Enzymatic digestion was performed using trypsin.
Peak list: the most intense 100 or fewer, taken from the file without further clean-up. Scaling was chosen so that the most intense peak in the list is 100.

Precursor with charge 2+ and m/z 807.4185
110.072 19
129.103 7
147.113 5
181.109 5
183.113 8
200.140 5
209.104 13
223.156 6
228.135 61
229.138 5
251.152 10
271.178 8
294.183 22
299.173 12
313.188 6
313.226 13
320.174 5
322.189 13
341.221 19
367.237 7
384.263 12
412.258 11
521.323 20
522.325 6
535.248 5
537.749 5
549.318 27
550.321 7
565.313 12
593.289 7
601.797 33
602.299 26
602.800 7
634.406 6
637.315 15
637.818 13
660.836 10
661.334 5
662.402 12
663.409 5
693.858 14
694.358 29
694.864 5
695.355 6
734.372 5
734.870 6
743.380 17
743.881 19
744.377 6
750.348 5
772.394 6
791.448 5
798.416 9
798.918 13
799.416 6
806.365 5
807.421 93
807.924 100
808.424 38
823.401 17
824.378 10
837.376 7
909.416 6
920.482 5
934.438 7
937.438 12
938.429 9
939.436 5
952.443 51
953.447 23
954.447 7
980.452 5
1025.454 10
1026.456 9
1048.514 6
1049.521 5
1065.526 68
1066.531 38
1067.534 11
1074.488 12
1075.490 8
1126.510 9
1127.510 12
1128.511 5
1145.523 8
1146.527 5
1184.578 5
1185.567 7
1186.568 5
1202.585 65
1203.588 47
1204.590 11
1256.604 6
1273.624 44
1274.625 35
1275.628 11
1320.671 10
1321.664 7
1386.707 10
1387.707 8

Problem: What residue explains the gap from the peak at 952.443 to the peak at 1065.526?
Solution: With a residue mass of 113.084, leucine or isoleucine (L/I) matches the gap of 113.083.

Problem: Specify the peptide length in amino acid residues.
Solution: 14 residues in total.

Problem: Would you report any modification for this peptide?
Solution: No.

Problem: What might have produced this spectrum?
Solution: AGVLAHLEEERDFK
Est. probability: 0.99

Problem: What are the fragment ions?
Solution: 110.072 [imm. H] | 129.103 [y1-H2O] | 147.113 [y1] | 181.109 [int AH-CO] | 200.140 [a3] | 209.104 [int AH] | 223.156 [int HL-CO] | 228.135 [b3] | 229.138 [b3 isotope] | 251.152 [int HL] | 294.183 [y2] | 313.226 [a4] | 322.189 [int LAH] | 341.221 [b4] | 384.263 [a5] | 412.258 [b5] | 521.323 [a6] | 522.325 [a6 isotope] | 549.318 [b6] | 550.321 [b6 isotope] | 565.313 [y4] | 593.289 [y9-NH3^2+] | 601.797 [y9^2+] | 602.299 [y9^2+ isotope] | 602.800 [y9^2+ 2nd isotope] | 634.406 [a7] | 637.315 [y10^2+] | 637.818 [y10^2+ isotope] | 660.836 [b12^2+] | 661.334 [b12^2+ isotope] | 662.402 [b7] | 663.409 [b7 isotope] | 693.858 [y11^2+] | 694.358 [y5] | 695.355 [y5 isotope] | 734.372 [b13^2+] | 734.870 [b13^2+ isotope] | 791.448 [b8] | 798.416 [prec-H2O^2+] | 798.918 [prec-NH3^2+] | 799.416 [prec-NH3^2+ isotope] | 807.421 [prec^2+] | 807.924 [prec^2+ isotope] | 808.424 [prec^2+ 2nd isotope] | 823.401 [y6] | 920.482 [b9] | 934.438 [y7-H2O] | 952.443 [y7] | 953.447 [y7 isotope] | 954.447 [y7 2nd isotope] | 1065.526 [y8] | 1066.531 [y8 isotope] | 1067.534 [y8 2nd isotope] | 1184.578 [y9-H2O] | 1185.567 [y9-NH3] | 1186.568 [y9-NH3 isotope] | 1202.585 [y9] | 1203.588 [y9 isotope] | 1204.590 [y9 2nd isotope] | 1256.604 [y10-NH3] | 1273.624 [y10] | 1274.625 [y10 isotope] | 1275.628 [y10 2nd isotope] | 1320.671 [b12] | 1321.664 [b12 isotope] | 1386.707 [y11] | 1387.707 [y11 isotope]
Looks chimeric with: IPQQESVGLNNLTSTSSQGSESR/3 at m/z 807.06, with 535.248 [y5] | 837.376 [y8] | 938.429 [y9] | 1025.454 [y10] | 1126.510 [y11]